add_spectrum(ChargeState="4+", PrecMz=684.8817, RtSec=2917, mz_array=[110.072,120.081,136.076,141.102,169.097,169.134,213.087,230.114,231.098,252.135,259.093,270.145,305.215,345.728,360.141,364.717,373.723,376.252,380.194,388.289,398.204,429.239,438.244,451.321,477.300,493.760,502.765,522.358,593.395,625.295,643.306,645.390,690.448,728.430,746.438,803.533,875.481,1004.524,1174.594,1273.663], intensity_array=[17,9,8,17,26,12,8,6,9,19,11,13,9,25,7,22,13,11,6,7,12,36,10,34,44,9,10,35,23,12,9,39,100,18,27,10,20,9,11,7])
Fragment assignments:
| m/z | ion |
|---|---|
| 451.321 | y1 +K(tmtpro) |
| 522.358 | y2 +A |
| 593.395 | y3 +A |
| 690.448 | y4 +P |
| 345.728 | y4^2 |
| 803.533 | y5 +L |
| 376.252 | b1 +(tmtpro)-A |
| 477.300 | b2 +T |
| 645.390 | b4 +PA |
| 746.438 | b5 +T |
| 875.481 | b6 +E |
| 1004.524 | b7 +E |
| 728.430 | b5-18 |
| 1174.594 | b9-18 |
| 1273.663 | b10-18 |
| 141.102 | internal-PA-28 |
| 169.097 | internal-PA |
| 213.087 | internal-TE-18 |
| 230.114 | internal-TQ |
| 231.098 | internal-TE |
| 252.135 | internal-TPA-18 |
| 259.093 | internal-EE |
| 270.145 | internal-TPA |
| 360.141 | internal-TEE |
| 398.204 | internal-PATQ |
| 305.215 | cleaved tag |
Sequence: (tmtpro)-ATPATEESTVPATQSSALPAAK(tmtpro)
Probability: 0.99
Elemental formula: C106[13C]14H200N26[15N]4O41; Calculated mass: 2735.4838 Da; Precursor mass error: +5.1 ppm; Cleavages seen: 11 of 21; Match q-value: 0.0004; From protein: CaM kinase-like vesicle-associated protein (Camkv, Q3UHL1); Protein positions: 445-466; Protein's organism: Mus musculus; Measured neutral mass: 2735.498 Da

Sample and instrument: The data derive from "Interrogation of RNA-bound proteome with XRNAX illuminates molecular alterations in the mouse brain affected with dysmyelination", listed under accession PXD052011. This sample is of Mus musculus origin. The proteins underwent trypsin digestion. Tandem mass spectra were obtained on Q Exactive HF-X by means of HCD fragmentation.